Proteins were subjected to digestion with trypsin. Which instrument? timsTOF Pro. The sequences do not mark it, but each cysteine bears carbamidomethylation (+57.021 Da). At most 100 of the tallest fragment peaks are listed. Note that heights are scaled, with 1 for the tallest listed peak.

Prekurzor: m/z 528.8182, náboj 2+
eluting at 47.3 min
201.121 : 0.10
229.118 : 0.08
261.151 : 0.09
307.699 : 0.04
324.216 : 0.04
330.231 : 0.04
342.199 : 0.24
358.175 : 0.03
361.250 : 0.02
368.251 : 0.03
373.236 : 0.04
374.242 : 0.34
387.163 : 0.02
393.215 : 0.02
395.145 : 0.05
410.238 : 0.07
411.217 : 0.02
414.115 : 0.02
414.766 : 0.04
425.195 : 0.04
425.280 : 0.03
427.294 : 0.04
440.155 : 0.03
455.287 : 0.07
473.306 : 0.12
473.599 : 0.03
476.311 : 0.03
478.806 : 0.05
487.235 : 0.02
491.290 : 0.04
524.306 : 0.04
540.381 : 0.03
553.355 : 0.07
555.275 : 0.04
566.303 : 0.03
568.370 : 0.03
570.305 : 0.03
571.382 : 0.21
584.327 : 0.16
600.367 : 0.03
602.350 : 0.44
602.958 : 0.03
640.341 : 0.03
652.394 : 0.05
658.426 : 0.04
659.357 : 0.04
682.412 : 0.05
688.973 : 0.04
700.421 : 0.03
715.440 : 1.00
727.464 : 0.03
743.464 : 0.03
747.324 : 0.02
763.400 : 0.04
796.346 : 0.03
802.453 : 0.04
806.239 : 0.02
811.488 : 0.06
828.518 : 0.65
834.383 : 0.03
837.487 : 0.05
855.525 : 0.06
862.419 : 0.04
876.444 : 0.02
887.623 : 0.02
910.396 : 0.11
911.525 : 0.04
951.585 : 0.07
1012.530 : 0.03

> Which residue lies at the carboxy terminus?
Lysine [K].

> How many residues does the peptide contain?
It contains 9 residues.

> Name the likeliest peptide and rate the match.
{"DILLEVLNK": "99%"}

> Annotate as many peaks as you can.
261.151 → y2
374.242 → y3
473.306 → y4
602.350 → y5
715.440 → y6
828.518 → y7
414.766 → y7++
229.118 → b2
342.199 → b3
455.287 → b4
584.327 → b5
811.488 → y7-NH3
201.121 → a2
427.294 → a4

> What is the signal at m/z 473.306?
Peak m/z 473.306 -> y4: the last 4 residues (VLNK), charge 1+.

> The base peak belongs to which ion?
mz=715.440; ion=y6; description=the last 6 residues (LEVLNK), charge 1+

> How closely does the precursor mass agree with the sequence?
Since the calculated m/z is 528.8186, the error works out to -0.8 ppm.